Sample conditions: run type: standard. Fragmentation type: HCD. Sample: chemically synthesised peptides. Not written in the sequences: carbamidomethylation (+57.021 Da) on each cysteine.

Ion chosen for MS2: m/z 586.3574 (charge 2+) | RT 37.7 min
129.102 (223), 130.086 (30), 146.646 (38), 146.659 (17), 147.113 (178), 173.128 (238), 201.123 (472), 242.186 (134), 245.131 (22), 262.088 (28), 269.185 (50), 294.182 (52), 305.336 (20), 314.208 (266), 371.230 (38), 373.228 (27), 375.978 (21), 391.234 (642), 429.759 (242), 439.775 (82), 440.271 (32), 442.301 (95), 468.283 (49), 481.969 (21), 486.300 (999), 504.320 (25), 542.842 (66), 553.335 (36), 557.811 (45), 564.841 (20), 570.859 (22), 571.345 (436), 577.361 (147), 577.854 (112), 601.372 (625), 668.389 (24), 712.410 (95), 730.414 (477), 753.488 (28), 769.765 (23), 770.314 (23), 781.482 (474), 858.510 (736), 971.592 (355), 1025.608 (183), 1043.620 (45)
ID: SLIKEPLPFK
Reliability: confident
Could also be: none found
Explained intensity: 91%
Peak identities:
- y1, 147.113
- y2, 294.182
- y3, 391.234
- y4, 504.320
- y5, 601.372
- y6, 730.414
- y7, 858.510
- y7^2, 429.759
- y8, 971.592
- y8^2, 486.300
- y9^2, 542.842
- b2, 201.123
- b3, 314.208
- b4, 442.301
- b5, 571.345
- b7, 781.482
- b8^2, 439.775
- b9, 1025.608
- y1-18, 129.102
- y1-17, 130.086
- y6-18, 712.410
- b5-18, 553.335
- a2, 173.128
- a7, 753.488
- int(IK), 242.186
- int(PF), 245.131
- int(IKE), 371.230
- int(IKEP), 468.283